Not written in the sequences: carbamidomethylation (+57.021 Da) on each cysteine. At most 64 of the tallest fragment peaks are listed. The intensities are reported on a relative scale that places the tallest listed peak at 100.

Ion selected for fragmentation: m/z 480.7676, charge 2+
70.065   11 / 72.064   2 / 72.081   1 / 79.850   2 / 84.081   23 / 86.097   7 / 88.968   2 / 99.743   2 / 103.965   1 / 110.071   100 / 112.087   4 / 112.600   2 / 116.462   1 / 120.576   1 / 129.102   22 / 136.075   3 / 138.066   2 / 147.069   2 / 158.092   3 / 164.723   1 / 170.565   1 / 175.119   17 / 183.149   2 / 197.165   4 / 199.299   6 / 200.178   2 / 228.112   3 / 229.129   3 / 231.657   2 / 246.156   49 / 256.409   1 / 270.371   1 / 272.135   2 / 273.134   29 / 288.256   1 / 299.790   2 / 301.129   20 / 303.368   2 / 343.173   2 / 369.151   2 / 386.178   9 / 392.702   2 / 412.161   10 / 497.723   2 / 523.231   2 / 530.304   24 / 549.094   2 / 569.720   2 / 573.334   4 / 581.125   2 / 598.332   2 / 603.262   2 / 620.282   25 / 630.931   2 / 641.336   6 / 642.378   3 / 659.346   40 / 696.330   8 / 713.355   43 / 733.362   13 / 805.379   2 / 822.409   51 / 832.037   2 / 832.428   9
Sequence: KVLPSTCR
ID confidence: 99%
Also possible: -
Calculated mass: 959.5222 Da; Error: -1.7 ppm; Matched intensity: 20%; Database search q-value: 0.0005; Species: Schistosoma mansoni; Measured neutral mass: 959.521 Da
Explained peaks: 175.119 is y1+ | 523.231 is y4+ | 620.282 is y5+ | 733.362 is y6+ | 832.428 is y7+ | 158.092 is y1-NH3+ | 603.262 is y5-NH3+ | 200.178 is a2+ | 70.065 is imm. P | 72.081 is imm. V | 84.081 is imm. K-NH3 | 86.097 is imm. L/I | 112.087 is imm. R-NH3

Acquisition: The sample was prepared from Schistosoma mansoni. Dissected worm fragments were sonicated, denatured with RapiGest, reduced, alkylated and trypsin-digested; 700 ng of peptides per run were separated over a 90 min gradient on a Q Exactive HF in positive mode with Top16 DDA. The sample: material: esophageal fragment of adult worm; time: adult, 45 days after mouse infection. Cleaved with trypsin. Analysis was carried out on Q Exactive HF.